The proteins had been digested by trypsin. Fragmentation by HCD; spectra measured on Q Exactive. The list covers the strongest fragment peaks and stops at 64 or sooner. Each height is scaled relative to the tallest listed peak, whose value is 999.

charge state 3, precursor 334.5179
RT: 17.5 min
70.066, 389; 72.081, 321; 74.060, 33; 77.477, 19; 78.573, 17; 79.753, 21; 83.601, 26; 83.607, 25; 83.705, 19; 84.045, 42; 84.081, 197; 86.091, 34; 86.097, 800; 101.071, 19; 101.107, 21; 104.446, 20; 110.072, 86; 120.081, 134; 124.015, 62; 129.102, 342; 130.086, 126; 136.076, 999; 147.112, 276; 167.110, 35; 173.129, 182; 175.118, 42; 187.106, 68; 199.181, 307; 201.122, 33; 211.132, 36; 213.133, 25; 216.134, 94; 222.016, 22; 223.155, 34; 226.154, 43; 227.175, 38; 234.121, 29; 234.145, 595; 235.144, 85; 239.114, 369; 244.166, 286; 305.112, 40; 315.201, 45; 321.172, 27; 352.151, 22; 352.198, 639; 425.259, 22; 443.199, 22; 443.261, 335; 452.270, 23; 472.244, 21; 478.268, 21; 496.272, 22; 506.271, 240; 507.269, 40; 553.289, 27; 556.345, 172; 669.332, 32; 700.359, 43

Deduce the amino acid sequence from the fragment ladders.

Since the precursor at m/z 334.5179 has charge 3+, its neutral mass is 1000.532 Da.

y series read C-terminus first; origin at water plus a proton (19.018):
y1 147.112: +128.094 = K
y2 234.145: +87.033 = S
y4 496.272: +262.127 = a gap that may be V + Y (this step gives no order)
y5 553.289: +57.017 = G
Spacing between the final y ion and MH+: 448.25 = an unread stretch

Beginning at a proton (1.007), read the b ions from the N-terminus:
b2 239.114: +238.107 = a gap that may be H + T (this step gives no order)
b3 352.198: +113.084 = L/I
b5 506.271: +154.073 = a gap that may be G + P (this step gives no order)
b6 669.332: +163.061 = Y
Final b -> MH+ less water: 314.20 = an unread stretch

From b 352.198, y 553.289 and the neutral mass: 97.06 = P
From b 669.332, y 234.145 and the neutral mass: 99.07 = V

The steps fix <gap 238.107>LPGYVSK, where a mass stands for residues that they leave open. Read L as L or I.

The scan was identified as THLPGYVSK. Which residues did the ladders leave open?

238.107: TH, 238.107 by calculation
The peptide's calculated mass is 1000.534 Da.

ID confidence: 99%
Peak annotations:
imm. Y 136.076
imm. L/I 86.097
b3 352.198
y2 234.145
imm. P 70.066
b2 239.114
y1-H2O 129.102
imm. V 72.081
y1 147.112
b5 506.271
imm. K-NH3 84.081
y1-NH3 130.086
y2-H2O 216.134
imm. H 110.072
int VS 187.106
y3-H2O 315.201
y3++ 167.110
y1++ 74.060
b6 669.332
y5 553.289
y4 496.272
y4-H2O 478.268
imm. K 101.107